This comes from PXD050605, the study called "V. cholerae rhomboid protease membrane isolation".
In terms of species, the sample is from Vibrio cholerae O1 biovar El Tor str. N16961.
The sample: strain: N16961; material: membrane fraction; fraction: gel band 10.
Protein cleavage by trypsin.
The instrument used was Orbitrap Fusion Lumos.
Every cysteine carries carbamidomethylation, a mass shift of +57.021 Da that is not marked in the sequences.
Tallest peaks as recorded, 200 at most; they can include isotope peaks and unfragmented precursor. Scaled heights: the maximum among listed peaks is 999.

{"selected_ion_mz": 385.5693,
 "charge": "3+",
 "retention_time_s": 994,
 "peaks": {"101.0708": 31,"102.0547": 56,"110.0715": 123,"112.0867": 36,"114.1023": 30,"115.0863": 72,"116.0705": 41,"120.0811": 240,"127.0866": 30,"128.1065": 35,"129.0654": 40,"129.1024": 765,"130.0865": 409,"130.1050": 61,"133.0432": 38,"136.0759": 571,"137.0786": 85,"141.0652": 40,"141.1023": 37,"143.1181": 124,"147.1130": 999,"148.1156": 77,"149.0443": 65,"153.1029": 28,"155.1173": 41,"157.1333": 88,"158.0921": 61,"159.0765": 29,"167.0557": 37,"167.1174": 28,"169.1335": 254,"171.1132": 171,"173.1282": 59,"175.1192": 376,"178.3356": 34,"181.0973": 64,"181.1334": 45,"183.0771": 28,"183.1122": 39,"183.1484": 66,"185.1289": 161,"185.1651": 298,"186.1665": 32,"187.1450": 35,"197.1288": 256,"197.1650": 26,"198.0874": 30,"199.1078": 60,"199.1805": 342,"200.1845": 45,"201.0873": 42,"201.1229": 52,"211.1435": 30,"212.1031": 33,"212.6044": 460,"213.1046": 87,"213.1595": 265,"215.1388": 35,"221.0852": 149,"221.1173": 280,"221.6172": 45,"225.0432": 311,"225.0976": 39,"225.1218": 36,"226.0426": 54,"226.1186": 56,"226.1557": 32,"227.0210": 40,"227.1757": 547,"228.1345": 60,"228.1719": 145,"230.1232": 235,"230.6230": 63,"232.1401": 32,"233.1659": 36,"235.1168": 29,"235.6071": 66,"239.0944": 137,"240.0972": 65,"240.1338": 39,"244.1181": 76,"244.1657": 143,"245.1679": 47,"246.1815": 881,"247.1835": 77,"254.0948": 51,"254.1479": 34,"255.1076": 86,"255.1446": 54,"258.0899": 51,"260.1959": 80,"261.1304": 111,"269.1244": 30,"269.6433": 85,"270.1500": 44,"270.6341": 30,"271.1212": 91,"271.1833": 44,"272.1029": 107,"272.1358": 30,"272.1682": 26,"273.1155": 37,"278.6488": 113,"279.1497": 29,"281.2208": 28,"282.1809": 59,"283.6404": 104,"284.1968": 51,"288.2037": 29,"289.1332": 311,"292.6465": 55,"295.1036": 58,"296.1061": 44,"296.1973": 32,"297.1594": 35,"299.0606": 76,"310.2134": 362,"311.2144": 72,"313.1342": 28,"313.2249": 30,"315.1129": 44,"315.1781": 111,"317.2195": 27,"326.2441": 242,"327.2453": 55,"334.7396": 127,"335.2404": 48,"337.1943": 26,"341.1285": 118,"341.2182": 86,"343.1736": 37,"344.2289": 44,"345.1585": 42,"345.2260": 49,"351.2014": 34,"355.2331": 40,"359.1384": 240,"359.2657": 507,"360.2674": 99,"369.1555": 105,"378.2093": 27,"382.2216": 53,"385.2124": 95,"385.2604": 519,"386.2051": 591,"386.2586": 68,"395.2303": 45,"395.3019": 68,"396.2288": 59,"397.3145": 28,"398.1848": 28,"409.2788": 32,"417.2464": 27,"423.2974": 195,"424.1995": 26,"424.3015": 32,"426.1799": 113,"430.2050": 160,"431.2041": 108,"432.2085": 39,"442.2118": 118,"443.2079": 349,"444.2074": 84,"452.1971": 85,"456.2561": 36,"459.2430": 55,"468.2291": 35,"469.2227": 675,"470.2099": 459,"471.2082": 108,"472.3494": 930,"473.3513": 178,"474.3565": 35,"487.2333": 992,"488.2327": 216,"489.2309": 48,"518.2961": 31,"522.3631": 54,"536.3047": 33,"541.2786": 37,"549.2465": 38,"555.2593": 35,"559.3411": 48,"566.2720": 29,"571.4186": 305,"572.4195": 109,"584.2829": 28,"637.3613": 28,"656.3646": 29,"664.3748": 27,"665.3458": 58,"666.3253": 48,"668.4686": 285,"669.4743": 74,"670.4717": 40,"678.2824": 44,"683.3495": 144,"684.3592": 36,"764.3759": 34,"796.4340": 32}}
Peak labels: 147.11 [y1 +K], 246.18 [y2 +V], 359.27 [y3 +L], 472.35 [y4 +L], 571.42 [y5 +V], 668.47 [y6 +P], 334.74 [y6(2+)], 289.13 [b2 +KC], 487.23 [b4 +PT], 244.12 [b4(2+)], 584.28 [b5 +P], 292.65 [b5(2+)], 683.35 [b6 +V], 796.43 [b7 +L], 129.10 [y1-H2O], 130.09 [y1-NH3], 228.17 [y2-H2O], 271.12 [b2-H2O], 272.10 [b2-NH3], 369.16 [b3-NH3], 469.22 [b4-H2O], 470.21 [b4-NH3], 235.12 [b4-H2O(2+)], 235.61 [b4-NH3(2+)], 566.27 [b5-H2O], 283.64 [b5-H2O(2+)], 665.35 [b6-H2O], 666.33 [b6-NH3], 169.13 [int(PV-CO)], 171.11 [int(PT-CO)], 181.10 [int(PT-H2O)], 185.17 [int(VL-CO)], 197.13 [int(PV)], 199.11 [int(PT)], 199.18 [int(LL-CO)], 213.16 [int(VL)], 227.18 [int(LL)], 258.09 [int(CP)], 310.21 [int(PVL)], 326.24 [int(VLL)], 341.13 [int(CPT-H2O)], 359.14 [int(CPT)], 395.23 [int(PTPV)], 423.30 [int(PVLL)], 522.36 [int(PVLLV)], 133.04 [immonium C(cam)], 130.11 [y1-H2O M+1], 148.12 [y1 M+1], 186.17 [int(VL-CO) M+1], 200.18 [int(LL-CO) M+1], 247.18 [y2 M+1], 311.21 [int(PVL) M+1], 327.25 [int(VLL) M+1], 335.24 [y6(2+) M+1], 360.27 [y3 M+1], 424.30 [int(PVLL) M+1], 473.35 [y4 M+1], 474.36 [y4 M+2], 488.23 [b4 M+1], 572.42 [y5 M+1], 669.47 [y6 M+1], 670.47 [y6 M+2], 684.36 [b6 M+1]
Sequence: KCPTPVLLVK
Confidence in the match: confident, 99%
Modifications: only the fixed ones
Molecular formula: C53H95N13O13S
Calculated mass: 1153.6893 Da
Precursor error: -2.8 ppm
Bonds covered: 7 of 9
Taxon: Vibrio cholerae
Order not shown by the fragments: K1-C2, P3-T4